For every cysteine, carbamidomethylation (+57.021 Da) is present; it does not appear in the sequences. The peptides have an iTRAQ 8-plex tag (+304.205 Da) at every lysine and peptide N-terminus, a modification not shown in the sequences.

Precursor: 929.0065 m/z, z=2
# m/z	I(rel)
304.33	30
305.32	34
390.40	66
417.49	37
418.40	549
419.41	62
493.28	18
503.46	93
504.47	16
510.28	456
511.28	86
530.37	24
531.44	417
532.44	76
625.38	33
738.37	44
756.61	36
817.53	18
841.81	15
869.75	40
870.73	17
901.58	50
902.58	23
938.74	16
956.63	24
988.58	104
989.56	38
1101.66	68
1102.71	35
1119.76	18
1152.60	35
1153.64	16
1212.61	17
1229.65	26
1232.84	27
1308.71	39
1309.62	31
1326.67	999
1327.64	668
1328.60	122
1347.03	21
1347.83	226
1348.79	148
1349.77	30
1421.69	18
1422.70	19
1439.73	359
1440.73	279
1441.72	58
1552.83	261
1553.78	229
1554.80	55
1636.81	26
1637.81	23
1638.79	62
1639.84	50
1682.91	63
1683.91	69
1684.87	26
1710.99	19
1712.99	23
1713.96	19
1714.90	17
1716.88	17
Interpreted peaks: a1 at 390.40; b1 at 418.40; b1 iso1 at 419.41; y4-NH3 at 493.28; a2 at 503.46; y4 at 510.28; y4 iso1 at 511.28; b2 at 531.44; b2 iso1 at 532.44; y5 at 625.38; y6 at 738.37; b4 at 756.61; b5 at 869.75; b5 iso1 at 870.73; y7 at 901.58; y7 iso1 at 902.58; b6-H2O at 938.74; b6 at 956.63; y8 at 988.58; y8 iso1 at 989.56; b7 at 1119.76; y10-NH3 at 1212.61; y10 at 1229.65; b8 at 1232.84; y11-H2O at 1308.71; y11 at 1326.67; y11 iso1 at 1327.64; b9 at 1347.83; b9 iso1 at 1348.79; y12-NH3 at 1422.70; y12 at 1439.73; y12 iso1 at 1440.73; b12 at 1682.91; b12 iso1 at 1683.91
Peptide call: LLPQLSYLDGYDR (very strong)
Modified residues: only the fixed ones; Monoisotopic mass: 1855.9987 Da; Intensity explained: 78%; Bonds covered: 10 of 12; Protein match: Acidic leucine-rich nuclear phosphoprotein 32 family member B (Anp32b, Q9EST6); Location: 138-150; Neutral mass: 1855.998 Da; Stretches of unproven order: G10-D12

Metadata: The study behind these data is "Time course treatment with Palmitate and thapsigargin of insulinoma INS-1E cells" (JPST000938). Organism: Rattus rattus. Conditions of this sample: material: INS-1E insulinoma cells; strain: INS-1E. Proteolytic enzyme: trypsin. Recorded with CID fragmentation (instrument: LTQ Orbitrap Velos). Fragment m/z values are accurate only to about 0.5.